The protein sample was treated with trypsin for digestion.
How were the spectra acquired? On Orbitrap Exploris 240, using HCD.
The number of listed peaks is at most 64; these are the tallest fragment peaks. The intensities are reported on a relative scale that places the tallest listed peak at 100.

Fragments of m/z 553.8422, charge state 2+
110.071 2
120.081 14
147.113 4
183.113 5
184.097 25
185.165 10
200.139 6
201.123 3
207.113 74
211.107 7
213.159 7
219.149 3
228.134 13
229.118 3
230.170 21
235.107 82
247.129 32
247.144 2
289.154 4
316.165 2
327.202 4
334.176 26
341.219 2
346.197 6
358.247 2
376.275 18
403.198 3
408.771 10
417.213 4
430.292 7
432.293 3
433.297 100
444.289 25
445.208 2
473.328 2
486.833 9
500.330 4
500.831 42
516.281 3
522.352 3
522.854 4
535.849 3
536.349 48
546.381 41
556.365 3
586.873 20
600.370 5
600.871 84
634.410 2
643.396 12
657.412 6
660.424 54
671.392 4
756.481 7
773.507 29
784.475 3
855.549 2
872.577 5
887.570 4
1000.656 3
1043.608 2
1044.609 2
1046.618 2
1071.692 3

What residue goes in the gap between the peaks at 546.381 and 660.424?
Observed 114.043, residue mass 114.043, matched to asparagine (N).

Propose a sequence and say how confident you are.
1. SFVLNLGK[+229.1629], probability 99%

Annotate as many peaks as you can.
120.081 Imm-F
185.165 internal VL-CO
200.139 internal LN-CO
207.113 a2
213.159 internal VL
219.149 internal FV-CO
228.134 internal LN
230.170 cleaved tag
235.107 b2
247.144 internal FV
316.165 b3-H2O
327.202 internal VLN
334.176 b3
341.219 internal LNL
376.275 y1
433.297 y2
546.381 y3
643.396 y4-NH3
660.424 y4
756.481 y5-NH3
773.507 y5
855.549 y6-NH3
872.577 y6

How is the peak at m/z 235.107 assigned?
mz=235.107; ion=b2; description=the first 2 residues (SF), charge 1+

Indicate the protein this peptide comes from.
Galectin-1 (Lgals1, P16045), residues 30 to 37.

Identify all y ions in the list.
y1, y2, y3, y4, y5 and y6.